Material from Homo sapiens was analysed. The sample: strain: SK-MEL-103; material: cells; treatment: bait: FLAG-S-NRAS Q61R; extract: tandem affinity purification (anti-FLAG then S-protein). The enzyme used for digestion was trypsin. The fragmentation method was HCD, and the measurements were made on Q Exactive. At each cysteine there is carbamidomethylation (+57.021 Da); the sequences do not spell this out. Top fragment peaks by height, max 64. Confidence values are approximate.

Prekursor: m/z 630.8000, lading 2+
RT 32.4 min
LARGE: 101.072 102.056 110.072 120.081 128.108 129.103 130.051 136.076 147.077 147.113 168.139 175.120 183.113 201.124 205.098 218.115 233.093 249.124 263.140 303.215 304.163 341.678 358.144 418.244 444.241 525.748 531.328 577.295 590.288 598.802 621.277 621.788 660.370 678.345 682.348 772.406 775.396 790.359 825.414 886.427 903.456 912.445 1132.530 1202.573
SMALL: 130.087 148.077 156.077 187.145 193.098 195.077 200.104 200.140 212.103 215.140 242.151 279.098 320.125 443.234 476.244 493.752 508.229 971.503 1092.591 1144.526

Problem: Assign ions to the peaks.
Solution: 147.11 (y1), 303.22 (y2), 418.24 (y3), 531.33 (y4), 660.37 (y5), 775.40 (y6), 903.46 (y7), 525.75 (y8++), 358.14 (b3), 129.10 (y1-H2O), 130.09 (y1-NH3), 886.43 (y7-NH3), 493.75 (y8-CH4SO++), 1132.53 (y9-NH3), 193.10 (b2-H2O), 183.11 (a2), 598.80 (precursor-CH4SO++), 621.79 (precursor-H2O++), 101.07 (Imm-Q), 102.06 (Imm-E)

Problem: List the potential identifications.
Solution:
1. [Gln->pyro-Glu]-QVM[Oxidation]QDELDRK (confidence 99%)